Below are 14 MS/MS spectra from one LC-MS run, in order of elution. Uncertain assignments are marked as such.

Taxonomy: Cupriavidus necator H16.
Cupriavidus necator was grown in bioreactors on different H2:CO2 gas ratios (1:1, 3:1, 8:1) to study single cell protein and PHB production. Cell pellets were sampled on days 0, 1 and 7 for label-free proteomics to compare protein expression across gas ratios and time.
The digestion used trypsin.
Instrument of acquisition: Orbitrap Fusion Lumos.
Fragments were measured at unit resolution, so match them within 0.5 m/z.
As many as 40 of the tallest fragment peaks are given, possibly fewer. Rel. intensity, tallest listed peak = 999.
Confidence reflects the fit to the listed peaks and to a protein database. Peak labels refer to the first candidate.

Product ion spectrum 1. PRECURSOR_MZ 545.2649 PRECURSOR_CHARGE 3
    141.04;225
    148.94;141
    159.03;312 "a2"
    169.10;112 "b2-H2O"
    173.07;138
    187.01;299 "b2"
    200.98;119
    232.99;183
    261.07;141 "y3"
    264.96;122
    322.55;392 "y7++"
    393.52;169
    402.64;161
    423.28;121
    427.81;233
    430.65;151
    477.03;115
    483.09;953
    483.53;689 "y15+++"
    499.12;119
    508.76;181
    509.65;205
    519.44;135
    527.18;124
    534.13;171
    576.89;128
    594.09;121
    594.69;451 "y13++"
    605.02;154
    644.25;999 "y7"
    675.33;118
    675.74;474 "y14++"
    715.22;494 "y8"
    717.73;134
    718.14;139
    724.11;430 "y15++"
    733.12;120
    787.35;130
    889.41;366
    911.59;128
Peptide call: ADPYTDGAKAPASQGGK
ID confidence: very likely
Alternatives: none
Mass error: -0.9 ppm; From protein: Uncharacterized protein (H16_A1359, Q0KBX4)

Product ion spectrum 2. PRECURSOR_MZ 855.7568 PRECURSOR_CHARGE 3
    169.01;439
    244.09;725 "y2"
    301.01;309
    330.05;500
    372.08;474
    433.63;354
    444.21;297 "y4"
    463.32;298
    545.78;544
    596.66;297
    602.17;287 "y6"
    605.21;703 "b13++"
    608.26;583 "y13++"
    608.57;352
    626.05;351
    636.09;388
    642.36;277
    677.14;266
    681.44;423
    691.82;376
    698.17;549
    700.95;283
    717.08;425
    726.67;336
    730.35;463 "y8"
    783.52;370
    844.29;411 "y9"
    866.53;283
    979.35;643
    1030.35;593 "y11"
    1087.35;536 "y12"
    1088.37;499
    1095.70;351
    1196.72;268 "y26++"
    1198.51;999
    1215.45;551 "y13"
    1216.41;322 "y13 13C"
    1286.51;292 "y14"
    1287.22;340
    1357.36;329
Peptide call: TAPAAKDQSPALGAAQGDANGASAAEPK
ID confidence: very likely
Alternatives: none
Mass error: +0.7 ppm; From protein: Phosphoenolpyruvate carboxylase (ppc, Q0K7M4)

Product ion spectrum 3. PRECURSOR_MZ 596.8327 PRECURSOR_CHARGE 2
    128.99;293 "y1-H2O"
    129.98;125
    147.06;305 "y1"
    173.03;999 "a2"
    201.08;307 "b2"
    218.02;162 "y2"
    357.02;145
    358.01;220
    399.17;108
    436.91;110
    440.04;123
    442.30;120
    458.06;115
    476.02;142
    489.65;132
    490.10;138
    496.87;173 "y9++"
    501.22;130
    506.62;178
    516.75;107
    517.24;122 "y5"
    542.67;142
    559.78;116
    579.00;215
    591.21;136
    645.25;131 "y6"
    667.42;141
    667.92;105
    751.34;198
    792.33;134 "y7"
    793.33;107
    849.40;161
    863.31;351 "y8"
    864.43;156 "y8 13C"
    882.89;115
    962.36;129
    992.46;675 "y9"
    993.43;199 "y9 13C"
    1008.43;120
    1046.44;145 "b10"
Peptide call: SIEAFKADLAK
ID confidence: near certain
Alternatives: none
Mass error: +0.8 ppm; From protein: Ribosome-recycling factor (frr, Q0KA19)

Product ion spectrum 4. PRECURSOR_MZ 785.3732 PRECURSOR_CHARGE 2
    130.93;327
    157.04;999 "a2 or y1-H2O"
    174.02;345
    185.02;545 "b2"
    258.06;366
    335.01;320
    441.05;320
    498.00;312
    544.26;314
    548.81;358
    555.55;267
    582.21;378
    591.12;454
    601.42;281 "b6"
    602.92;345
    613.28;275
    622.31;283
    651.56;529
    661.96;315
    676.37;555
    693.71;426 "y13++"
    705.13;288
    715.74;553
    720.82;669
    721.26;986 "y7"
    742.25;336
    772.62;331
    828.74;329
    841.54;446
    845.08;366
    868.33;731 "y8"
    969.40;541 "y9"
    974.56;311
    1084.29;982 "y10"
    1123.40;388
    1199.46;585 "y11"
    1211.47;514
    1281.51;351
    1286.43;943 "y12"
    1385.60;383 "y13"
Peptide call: AIVSDDTFTTSDAAR
ID confidence: near certain
Alternatives: none
Mass error: +0.0 ppm; From protein: Uncharacterized protein (H16_A2514, Q0K8R9)

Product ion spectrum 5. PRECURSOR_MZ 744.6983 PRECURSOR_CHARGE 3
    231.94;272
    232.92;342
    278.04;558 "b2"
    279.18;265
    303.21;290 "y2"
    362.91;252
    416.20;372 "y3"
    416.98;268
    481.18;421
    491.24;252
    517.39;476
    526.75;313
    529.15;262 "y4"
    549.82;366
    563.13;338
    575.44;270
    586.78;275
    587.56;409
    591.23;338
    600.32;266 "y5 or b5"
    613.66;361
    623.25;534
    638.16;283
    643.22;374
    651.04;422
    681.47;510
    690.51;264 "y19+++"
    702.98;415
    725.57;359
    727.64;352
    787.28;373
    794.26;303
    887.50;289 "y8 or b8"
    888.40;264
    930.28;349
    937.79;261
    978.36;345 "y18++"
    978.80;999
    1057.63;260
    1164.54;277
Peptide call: YNPPKTEGVDDETGEALIQR
ID confidence: very likely
Alternatives: none
Mass error: +1.1 ppm; From protein: Adenylate kinase (adk, Q0KE20)

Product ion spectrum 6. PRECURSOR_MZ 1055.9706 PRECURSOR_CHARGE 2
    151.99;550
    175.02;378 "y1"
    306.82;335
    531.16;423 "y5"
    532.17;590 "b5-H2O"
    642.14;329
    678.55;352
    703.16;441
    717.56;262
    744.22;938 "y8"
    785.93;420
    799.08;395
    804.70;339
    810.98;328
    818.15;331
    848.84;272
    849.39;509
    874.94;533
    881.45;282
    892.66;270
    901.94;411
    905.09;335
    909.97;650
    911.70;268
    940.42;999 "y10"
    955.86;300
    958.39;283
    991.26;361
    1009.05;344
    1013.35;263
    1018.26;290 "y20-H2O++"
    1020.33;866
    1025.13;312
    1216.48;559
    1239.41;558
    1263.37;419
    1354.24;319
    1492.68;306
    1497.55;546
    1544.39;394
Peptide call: GTYLDM[Oxidation]ANSSDPVGGVGPSDR
ID confidence: toss-up
Alternatives: none

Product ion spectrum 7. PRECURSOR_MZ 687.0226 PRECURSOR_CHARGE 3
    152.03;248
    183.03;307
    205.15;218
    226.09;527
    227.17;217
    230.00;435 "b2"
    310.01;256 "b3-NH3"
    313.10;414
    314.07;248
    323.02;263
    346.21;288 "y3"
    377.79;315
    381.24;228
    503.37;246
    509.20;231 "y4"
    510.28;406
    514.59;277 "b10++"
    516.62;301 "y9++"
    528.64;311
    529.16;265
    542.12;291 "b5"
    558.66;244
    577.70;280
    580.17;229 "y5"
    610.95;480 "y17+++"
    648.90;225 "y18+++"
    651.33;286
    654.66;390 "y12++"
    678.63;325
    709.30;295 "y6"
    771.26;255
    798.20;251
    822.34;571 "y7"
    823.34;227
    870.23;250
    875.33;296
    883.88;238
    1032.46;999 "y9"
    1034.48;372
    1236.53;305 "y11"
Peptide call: NDPQSPIAGM[Oxidation]PILEAYKAK
ID confidence: near certain
Alternatives: none
Mass error: +0.2 ppm; From protein: NAD(P) transhydrogenase subunit beta (pntB3, Q0K715)

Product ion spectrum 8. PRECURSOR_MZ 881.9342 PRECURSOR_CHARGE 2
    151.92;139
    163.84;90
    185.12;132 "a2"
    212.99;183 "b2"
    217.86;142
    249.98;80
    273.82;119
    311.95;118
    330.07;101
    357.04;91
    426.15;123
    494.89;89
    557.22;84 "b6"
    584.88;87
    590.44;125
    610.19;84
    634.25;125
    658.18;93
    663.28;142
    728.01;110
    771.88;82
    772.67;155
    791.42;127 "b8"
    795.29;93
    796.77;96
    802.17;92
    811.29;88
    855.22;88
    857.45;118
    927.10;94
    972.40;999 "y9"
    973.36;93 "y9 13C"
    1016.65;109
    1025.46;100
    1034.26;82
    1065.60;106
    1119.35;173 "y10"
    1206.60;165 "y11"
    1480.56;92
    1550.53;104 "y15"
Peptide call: VLAGDTSFPTDEALNGR
ID confidence: very likely
Alternatives: none
Mass error: +0.3 ppm; From protein: Response regulator transcription factor (H16_A3043, Q0K7A3)

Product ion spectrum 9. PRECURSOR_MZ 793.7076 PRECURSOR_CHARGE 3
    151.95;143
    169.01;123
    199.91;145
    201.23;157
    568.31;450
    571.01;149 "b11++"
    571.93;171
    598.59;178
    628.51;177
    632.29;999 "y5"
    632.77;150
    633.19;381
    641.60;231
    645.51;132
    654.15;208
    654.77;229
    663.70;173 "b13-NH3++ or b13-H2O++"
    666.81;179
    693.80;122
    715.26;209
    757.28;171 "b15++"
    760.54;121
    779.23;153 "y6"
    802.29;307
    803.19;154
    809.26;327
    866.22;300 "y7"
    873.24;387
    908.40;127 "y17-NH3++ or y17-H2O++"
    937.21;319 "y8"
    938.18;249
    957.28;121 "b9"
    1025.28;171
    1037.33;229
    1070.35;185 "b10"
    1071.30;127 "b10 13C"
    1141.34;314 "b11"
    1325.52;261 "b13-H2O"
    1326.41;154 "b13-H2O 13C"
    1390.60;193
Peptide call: GFNLDHGTDLATTVASM[Oxidation]PVNM[Oxidation]R
ID confidence: very likely
Alternatives: none
Mass error: +0.6 ppm

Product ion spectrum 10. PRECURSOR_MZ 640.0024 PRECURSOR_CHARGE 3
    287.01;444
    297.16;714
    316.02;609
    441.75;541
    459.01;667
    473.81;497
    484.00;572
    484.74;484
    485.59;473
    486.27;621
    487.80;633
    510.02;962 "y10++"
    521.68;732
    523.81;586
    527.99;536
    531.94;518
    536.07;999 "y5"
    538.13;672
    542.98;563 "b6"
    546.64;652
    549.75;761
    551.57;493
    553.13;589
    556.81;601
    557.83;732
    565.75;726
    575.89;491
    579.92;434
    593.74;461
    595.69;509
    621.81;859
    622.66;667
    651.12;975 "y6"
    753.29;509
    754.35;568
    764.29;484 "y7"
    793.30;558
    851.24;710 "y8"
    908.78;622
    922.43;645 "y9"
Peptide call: AGSVEVKIDPASIDFGNAK
ID confidence: very likely
Alternatives: none
Mass error: +0.5 ppm; From protein: Polyisoprenoid-binding protein (H16_A3121, Q0K725)

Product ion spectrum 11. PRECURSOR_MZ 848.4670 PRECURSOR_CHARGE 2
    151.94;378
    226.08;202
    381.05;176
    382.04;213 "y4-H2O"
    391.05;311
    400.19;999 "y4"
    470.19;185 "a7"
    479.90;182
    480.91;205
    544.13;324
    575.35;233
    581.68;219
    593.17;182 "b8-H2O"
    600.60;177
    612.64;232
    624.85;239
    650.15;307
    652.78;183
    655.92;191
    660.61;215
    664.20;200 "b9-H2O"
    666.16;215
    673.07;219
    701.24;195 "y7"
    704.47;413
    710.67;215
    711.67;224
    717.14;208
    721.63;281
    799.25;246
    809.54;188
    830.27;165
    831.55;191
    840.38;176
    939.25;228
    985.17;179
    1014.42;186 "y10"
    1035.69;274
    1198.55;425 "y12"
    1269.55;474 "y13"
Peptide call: GSGPGAAIAAELTTVPVGK
ID confidence: very likely
Alternatives: none
Mass error: -0.5 ppm; From protein: 1-deoxy-D-xylulose-5-phosphate synthase (dxs, Q0K860)

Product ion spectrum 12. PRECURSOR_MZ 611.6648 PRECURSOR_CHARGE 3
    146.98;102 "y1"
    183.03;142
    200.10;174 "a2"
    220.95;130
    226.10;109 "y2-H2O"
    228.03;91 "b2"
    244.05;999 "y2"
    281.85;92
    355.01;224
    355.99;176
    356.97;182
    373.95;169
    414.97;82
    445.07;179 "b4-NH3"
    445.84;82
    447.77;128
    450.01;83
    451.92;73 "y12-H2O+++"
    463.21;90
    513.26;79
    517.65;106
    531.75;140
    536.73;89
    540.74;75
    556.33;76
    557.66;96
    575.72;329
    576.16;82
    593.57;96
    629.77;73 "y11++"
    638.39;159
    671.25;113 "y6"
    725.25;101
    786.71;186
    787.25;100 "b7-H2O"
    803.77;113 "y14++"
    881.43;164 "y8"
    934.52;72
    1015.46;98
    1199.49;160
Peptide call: QVYALDDFPLAIKDPK
ID confidence: very likely
Alternatives: none
Mass error: +0.3 ppm; From protein: Nitrous-oxide reductase (nosZ, Q59105)

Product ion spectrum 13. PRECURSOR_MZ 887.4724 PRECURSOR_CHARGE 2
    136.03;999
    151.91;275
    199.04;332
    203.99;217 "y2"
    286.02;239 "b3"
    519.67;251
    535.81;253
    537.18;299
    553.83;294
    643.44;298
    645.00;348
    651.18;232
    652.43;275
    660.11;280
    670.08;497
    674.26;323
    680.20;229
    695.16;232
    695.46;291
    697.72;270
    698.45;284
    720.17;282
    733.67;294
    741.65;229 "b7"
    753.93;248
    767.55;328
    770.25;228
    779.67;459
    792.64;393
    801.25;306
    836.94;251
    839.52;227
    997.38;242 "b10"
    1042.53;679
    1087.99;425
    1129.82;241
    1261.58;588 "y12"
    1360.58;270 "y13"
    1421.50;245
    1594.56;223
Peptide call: VGEQVVEGAQLLAFEGK
ID confidence: very likely
Alternatives: none
Mass error: -0.3 ppm; From protein: Acetyl/propionyl/methylcrotonyl-CoA carboxylase subunit alpha (accC1, Q0KF85)

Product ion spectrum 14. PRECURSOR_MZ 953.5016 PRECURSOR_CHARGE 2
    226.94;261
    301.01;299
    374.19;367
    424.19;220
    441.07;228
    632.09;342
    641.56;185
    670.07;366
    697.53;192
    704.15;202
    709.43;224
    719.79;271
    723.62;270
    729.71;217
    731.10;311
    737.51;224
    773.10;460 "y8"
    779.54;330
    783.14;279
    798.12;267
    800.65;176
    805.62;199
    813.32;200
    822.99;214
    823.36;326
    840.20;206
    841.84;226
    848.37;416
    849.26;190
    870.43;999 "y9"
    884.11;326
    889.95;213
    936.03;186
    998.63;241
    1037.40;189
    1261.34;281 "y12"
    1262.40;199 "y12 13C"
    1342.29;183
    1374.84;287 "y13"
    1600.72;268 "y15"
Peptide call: ASFPEIYEVPLLGGQSAK
ID confidence: very likely
Alternatives: none
Mass error: +0.1 ppm; From protein: Cytochrome c (H16_A1120, Q0KCL0)